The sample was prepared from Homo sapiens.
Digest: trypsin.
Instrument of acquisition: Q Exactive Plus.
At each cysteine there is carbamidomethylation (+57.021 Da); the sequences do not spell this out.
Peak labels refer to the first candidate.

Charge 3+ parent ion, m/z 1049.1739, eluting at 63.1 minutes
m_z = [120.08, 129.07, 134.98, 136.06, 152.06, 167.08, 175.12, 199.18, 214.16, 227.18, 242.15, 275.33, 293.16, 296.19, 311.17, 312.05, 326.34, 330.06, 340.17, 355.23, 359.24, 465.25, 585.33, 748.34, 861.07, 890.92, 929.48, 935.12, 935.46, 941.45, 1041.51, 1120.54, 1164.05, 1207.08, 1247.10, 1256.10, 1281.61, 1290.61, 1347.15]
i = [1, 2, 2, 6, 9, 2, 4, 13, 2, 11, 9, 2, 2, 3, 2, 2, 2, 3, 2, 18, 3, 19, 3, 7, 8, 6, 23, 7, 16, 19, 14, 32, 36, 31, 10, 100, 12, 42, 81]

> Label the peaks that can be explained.
m/z 120.08: imm(F)
m/z 175.12: y1
m/z 199.18: a2
m/z 214.16: int(LQ-CO)
m/z 227.18: b2
m/z 242.15: int(LQ)
m/z 355.23: b3
m/z 359.24: y3
m/z 465.25: y8²⁺
m/z 585.33: y5
m/z 748.34: y13²⁺
m/z 890.92: y16²⁺
m/z 941.45: y17²⁺
m/z 1041.51: y19²⁺
m/z 1120.54: y21²⁺
m/z 1164.05: y22²⁺
m/z 1247.10: y24-H2O²⁺
m/z 1256.10: y24²⁺
m/z 1290.61: y25-H3PO4²⁺
m/z 1347.15: y26-H3PO4²⁺

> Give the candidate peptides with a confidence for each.
LLQIS(ph)PSSGTTVTSVVGFSCDGMRPEAIR
ID confidence: very likely, 90%
Other candidates: LLQISPS(ph)SGTTVTSVVGFSCDGMRPEAIR [long shot, 5%]
Positional isomers that this scan does not fully resolve.

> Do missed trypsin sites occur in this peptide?
Count: 0.

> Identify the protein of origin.
Mitogen-activated protein kinase kinase kinase kinase 4 (MAP4K4, O95819), residues 864 to 892.